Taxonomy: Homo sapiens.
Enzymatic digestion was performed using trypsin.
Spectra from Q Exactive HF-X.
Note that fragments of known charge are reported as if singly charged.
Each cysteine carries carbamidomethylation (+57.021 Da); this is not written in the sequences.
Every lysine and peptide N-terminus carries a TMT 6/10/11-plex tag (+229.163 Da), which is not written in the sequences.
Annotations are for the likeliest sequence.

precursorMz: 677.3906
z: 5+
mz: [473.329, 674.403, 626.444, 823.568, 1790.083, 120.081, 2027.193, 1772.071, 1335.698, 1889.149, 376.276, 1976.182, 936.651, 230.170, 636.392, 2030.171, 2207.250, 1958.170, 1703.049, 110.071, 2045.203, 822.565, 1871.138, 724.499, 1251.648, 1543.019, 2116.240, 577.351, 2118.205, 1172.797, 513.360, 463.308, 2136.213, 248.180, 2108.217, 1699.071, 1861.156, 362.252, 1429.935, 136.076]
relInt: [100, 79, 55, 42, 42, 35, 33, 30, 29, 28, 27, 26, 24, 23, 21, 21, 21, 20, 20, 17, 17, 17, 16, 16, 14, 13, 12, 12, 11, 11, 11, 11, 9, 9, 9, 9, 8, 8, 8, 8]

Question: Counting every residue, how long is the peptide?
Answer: 22 residues in total.

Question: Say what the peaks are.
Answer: y1 (376.276), y2 (463.308), y3 (577.351), y4 (674.403), b4 (1172.797), b7 (1429.935), b8 (1543.019), b9 (1703.049), b10 (1790.083), b11 (1889.149), b12 (1976.182), b13 (2136.213), b14 (2207.250), b10-H2O (1772.071), b11-H2O (1871.138), b12-H2O (1958.170), b13-H2O (2118.205), a11 (1861.156), a13 (2108.217), Imm-F (120.081), cleaved tag (230.170)

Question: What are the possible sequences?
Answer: KKLDSLGLCSVSCALEFIPNSK, 99%

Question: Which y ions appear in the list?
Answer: y1, y2, y3 and y4.

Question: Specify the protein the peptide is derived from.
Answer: Translational activator of cytochrome c oxidase 1 (TACO1, Q9BSH4), residues 244 to 265.

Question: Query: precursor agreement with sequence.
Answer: The error is -0.3 ppm relative to the theoretical m/z of 677.3908.